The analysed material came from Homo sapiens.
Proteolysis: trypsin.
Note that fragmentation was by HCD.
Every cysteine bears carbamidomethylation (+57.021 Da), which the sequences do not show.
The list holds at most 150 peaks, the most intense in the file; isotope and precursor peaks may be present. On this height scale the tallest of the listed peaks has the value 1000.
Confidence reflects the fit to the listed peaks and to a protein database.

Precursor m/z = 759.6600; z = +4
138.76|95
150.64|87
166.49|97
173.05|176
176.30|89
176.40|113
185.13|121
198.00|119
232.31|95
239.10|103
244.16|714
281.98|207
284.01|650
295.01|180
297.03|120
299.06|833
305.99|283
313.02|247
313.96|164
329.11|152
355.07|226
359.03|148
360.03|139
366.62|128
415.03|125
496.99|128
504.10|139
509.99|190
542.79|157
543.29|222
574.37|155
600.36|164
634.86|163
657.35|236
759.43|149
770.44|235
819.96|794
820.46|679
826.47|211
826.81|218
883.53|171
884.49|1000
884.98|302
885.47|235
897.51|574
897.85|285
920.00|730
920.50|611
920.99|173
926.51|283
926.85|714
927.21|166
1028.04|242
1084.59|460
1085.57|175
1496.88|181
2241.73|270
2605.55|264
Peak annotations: 173.05 -> b2, 244.16 -> y2, 329.11 -> b4-H2O, 542.79 -> b12(2+), 634.86 -> b14(2+), 657.35 -> y6, 770.44 -> y7, 819.96 -> y15(2+), 820.46 -> y15(2+)+i, 883.53 -> y8, 884.49 -> y16(2+), 920.00 -> y17(2+), 920.50 -> y17(2+)+i, 1084.59 -> b12
Possible peptides: {"DGSSGGVIRLAAIAESGVERQVLLGDQIPK": "90%"}
Theoretical neutral mass: 3034.6411 Da
Precursor mass error: -9.9 ppm
Explained intensity: 39%
Cleavages seen: 9 of 29
Protein match: Proteasome subunit beta type-6 (PSMB6, P28072)